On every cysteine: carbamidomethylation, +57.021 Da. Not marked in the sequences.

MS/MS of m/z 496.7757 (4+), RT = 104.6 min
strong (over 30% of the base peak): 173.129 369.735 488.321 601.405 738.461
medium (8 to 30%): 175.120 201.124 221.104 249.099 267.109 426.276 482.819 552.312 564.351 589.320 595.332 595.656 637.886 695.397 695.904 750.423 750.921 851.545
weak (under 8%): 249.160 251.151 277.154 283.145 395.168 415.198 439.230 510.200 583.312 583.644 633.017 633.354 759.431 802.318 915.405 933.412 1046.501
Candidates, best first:
1. SLEHQN(deam)FYLLHLSLLR (tentative)
2. SLEHQNFYLLHLSLLR via the M+1 peak (speculative)
3. SLEHQ(deam)NFYLLHLSLLR (speculative)
Protein match: 5'-3' exoribonuclease 1 (XRN1, P22147) | Position in protein: 239-254
Annotation for the leading candidate: 173.129 [a2], 175.120 [y1], 201.124 [b2], 249.099 [internal EH-H2O], 249.160 [internal YL-CO], 251.151 [internal LH], 267.109 [internal EH], 277.154 [internal YL], 369.735 [y6 2+], 395.168 [internal EHQ], 426.276 [y7 2+], 482.819 [y8 2+], 488.321 [y4], 552.312 [y13 3+], 564.351 [y9 2+], 601.405 [y5], 633.017 [y15 3+], 633.354 [y15 3+ isotope], 637.886 [y10 2+], 695.397 [y11 2+], 695.904 [y11 2+ isotope], 738.461 [y6], 750.423 [y12-H2O 2+], 750.921 [y12-NH3 2+], 759.431 [y12 2+], 851.545 [y7]

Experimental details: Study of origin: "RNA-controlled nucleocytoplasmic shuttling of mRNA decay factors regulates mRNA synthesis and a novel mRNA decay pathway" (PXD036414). This sample is of Saccharomyces cerevisiae origin. Recorded for this sample: treatment: anti-FLAG pull-down (bait Xrn1-FLAG); extract: SDS-PAGE in-gel tryptic digest. The digestion used trypsin. Precursors were fragmented using HCD; instrument: Q Exactive.